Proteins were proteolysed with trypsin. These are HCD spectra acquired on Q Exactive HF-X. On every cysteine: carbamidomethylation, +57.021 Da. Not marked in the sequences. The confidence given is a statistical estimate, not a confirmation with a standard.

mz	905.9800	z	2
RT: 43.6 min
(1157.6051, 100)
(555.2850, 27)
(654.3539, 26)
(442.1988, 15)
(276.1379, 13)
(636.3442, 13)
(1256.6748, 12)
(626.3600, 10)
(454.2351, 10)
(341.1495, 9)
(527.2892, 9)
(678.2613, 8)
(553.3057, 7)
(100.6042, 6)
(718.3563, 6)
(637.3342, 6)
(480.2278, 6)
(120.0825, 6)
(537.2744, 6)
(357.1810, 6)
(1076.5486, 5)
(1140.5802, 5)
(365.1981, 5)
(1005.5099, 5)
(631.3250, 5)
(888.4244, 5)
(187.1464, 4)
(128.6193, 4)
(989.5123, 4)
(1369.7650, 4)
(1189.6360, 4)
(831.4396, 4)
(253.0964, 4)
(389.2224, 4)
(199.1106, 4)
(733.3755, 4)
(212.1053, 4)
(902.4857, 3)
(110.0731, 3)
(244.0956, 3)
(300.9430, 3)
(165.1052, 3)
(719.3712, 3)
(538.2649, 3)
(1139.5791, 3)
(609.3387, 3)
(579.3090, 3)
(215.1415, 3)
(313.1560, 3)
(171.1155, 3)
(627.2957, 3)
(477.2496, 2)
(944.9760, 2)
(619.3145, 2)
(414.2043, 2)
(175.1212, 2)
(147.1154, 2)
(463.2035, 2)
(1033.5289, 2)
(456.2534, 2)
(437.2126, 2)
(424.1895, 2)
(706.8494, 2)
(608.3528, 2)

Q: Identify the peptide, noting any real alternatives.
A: TPNELVPASALSGGNQQK
Est. probability: 0.99
Other candidates: none

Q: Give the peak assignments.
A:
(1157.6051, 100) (y12)
(555.2850, 27) (b5)
(654.3539, 26) (b6)
(442.1988, 15) (b4)
(276.1379, 13) (unknown)
(636.3442, 13) (b6-H2O)
(1256.6748, 12) (y13)
(626.3600, 10) (a6)
(454.2351, 10) (internal PNEL)
(341.1495, 9) (internal PNE)
(527.2892, 9) (a5)
(678.2613, 8) (unknown)
(553.3057, 7) (internal PNELV)
(100.6042, 6) (unknown)
(718.3563, 6) (y7)
(637.3342, 6) (b6-NH3)
(480.2278, 6) (unknown)
(120.0825, 6) (unknown)
(537.2744, 6) (b5-H2O)
(357.1810, 6) (internal NEL)
(1076.5486, 5) (unknown)
(1140.5802, 5) (y12-NH3)
(365.1981, 5) (unknown)
(1005.5099, 5) (unknown)
(631.3250, 5) (y6)
(888.4244, 5) (unknown)
(187.1464, 4) (unknown)
(128.6193, 4) (unknown)
(989.5123, 4) (y10)
(1369.7650, 4) (y14)
(1189.6360, 4) (unknown)
(831.4396, 4) (y8)
(253.0964, 4) (unknown)
(389.2224, 4) (unknown)
(199.1106, 4) (b2)
(733.3755, 4) (unknown)
(212.1053, 4) (internal PN)
(902.4857, 3) (y9)
(110.0731, 3) (unknown)
(244.0956, 3) (internal NE)
(300.9430, 3) (unknown)
(165.1052, 3) (unknown)
(719.3712, 3) (unknown)
(538.2649, 3) (b5-NH3)
(1139.5791, 3) (unknown)
(609.3387, 3) (unknown)
(579.3090, 3) (y12^2+)
(215.1415, 3) (unknown)
(313.1560, 3) (b3)
(171.1155, 3) (a2)
(627.2957, 3) (unknown)
(477.2496, 2) (unknown)
(944.9760, 2) (unknown)
(619.3145, 2) (unknown)
(414.2043, 2) (a4)
(175.1212, 2) (unknown)
(147.1154, 2) (y1)
(463.2035, 2) (unknown)
(1033.5289, 2) (unknown)
(456.2534, 2) (internal NELV)
(437.2126, 2) (unknown)
(424.1895, 2) (b4-H2O)
(706.8494, 2) (unknown)
(608.3528, 2) (unknown)